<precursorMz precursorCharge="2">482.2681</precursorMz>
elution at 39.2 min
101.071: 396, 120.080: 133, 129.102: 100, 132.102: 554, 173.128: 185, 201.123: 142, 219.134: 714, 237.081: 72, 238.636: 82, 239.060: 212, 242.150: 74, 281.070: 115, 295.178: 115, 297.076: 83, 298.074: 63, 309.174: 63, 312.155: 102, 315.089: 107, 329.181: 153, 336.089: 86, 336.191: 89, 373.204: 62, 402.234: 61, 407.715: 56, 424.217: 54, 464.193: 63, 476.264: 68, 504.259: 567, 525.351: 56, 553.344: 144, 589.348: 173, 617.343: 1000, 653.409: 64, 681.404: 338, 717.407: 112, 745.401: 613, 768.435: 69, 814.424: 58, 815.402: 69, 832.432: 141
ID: M[Oxidation]RTVIQSL
Reliability: strong, 95%
Mods: oxidation on M1 | Mass error: -0.3 ppm | Protein match: Symplekin (SYMPK, Q92797) | Position in protein: 999-1006 | Protein's organism: Homo sapiens | Stretches of unproven order: M1-V4
Peak assignments: 101.071 (immonium Q); 132.102 (y1); 201.123 (y2-H2O); 219.134 (y2); 242.150 (internal-IQ); 309.174 (b5 2+); 329.181 (y3-H2O); 373.204 (b6 2+); 407.715 (b7-H2O 2+); 476.264 (a4); 504.259 (b4); 553.344 (b5-CH4SO); 589.348 (a5); 617.343 (b5); 681.404 (b6-CH4SO); 717.407 (a6); 745.401 (b6); 768.435 (b7-CH4SO); 814.424 (b7-H2O); 815.402 (b7-NH3); 832.432 (b7)

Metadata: The sample comes from Homo sapiens. Sample details: strain: LP-1; material: cell line MHC class I immunopeptides; extract: 50% acetonitrile C18 elution. No protease digestion was performed before the peptides were measured. Recorded with HCD fragmentation (instrument: Q Exactive).